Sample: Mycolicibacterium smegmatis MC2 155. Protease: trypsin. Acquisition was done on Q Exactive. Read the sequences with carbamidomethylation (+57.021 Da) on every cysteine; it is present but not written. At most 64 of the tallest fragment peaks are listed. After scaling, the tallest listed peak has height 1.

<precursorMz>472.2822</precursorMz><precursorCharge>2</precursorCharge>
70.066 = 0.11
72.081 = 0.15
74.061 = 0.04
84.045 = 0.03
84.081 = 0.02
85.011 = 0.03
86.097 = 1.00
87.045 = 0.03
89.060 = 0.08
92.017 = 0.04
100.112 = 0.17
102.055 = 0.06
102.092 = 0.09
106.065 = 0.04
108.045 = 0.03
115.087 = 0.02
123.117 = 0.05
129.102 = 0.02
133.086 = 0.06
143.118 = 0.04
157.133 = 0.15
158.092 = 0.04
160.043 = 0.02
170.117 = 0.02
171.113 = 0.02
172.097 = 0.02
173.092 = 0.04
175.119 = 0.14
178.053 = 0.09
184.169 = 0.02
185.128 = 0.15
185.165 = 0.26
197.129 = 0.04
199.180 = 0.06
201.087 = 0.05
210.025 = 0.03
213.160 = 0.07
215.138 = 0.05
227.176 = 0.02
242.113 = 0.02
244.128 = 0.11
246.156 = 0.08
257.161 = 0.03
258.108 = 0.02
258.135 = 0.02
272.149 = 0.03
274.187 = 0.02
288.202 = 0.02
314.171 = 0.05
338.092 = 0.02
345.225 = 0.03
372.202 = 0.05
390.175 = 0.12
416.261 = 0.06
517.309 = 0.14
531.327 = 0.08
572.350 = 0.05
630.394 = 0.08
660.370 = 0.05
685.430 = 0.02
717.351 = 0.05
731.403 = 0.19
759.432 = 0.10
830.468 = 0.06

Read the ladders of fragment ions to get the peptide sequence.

The precursor is at m/z 472.2822, its charge is 2+, and its neutral mass is 942.550 Da.

y ions in order from the C-terminus, measured from water plus a proton (19.018):
y1 175.119: +156.101 = R
y2 274.187: +99.068 = V
y3 345.225: +71.038 = A
y4 416.261: +71.036 = A
y5 517.309: +101.048 = T
y6 630.394: +113.085 = L/I
y7 759.432: +129.038 = E
y8 830.468: +71.036 = A
From the last y ion to the whole peptide (MH+): 113.09 = L/I

b series from the N-terminal end, starting value H+ (1.007):
b2 185.128: +184.121 = a gap consistent with A + L/I
b3 314.171: +129.043 = E

The peptide LAEITAAVR is the match, with a theoretical mass of 942.550 Da. Note that the steps do not separate L from I.

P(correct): 99%
Peak labels:
72.081	Imm-V
74.061	Imm-T
84.045	Imm-E-H2O
86.097	Imm-L/I
102.055	Imm-E
143.118	int(AV-CO)
157.133	a2
158.092	y1-NH3
171.113	int(AV)
173.092	int(TA)
175.119	y1
185.128	b2
197.129	int(IT-H2O)
201.087	int(AE)
215.138	int(IT)
244.128	int(TAA)
257.161	y2-NH3
274.187	y2
314.171	b3
345.225	y3
416.261	y4
517.309	y5
630.394	y6
759.432	y7
830.468	y8